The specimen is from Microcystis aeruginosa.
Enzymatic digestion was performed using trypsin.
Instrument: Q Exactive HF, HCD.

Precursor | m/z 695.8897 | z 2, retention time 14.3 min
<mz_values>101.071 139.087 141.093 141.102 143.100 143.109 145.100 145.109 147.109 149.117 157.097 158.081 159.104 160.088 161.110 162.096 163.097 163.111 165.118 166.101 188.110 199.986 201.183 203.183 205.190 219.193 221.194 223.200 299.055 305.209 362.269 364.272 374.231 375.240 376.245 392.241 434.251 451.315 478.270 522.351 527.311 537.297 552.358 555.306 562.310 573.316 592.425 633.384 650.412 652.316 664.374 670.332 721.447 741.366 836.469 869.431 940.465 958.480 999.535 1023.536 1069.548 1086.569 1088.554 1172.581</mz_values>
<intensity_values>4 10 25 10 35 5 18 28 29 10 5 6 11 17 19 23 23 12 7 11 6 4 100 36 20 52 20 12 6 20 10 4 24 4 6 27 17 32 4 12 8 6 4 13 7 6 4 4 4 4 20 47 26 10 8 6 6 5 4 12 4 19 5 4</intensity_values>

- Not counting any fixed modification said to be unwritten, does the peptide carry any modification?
  Yes, namely an iTRAQ 8-plex tag on the N-terminus, deamidation on N3 and an iTRAQ 8-plex tag on K7.

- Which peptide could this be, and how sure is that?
  [iTRAQ8plex]-SYN[Deamidated]AQAK[iTRAQ8plex]
Estimated probability: 0.99

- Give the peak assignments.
  - 670.332: b3
- 451.315: y1
- 392.241: b1
- 721.447: y4
- 305.209: tag ion
- 555.306: b2
- 522.351: y2
- 741.366: b4
- 836.469: y5
- 527.311: a2
- 537.297: b2-H2O
- 869.431: b5
- 940.465: b6
- 999.535: y6
- 652.316: b3-H2O
- 633.384: y3-NH3
- 101.071: Q immonium
- 650.412: y3

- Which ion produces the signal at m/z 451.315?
  The peak at m/z 451.315 belongs to y1, i.e. the last residue (K), charge 1+.

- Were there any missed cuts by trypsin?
  Zero.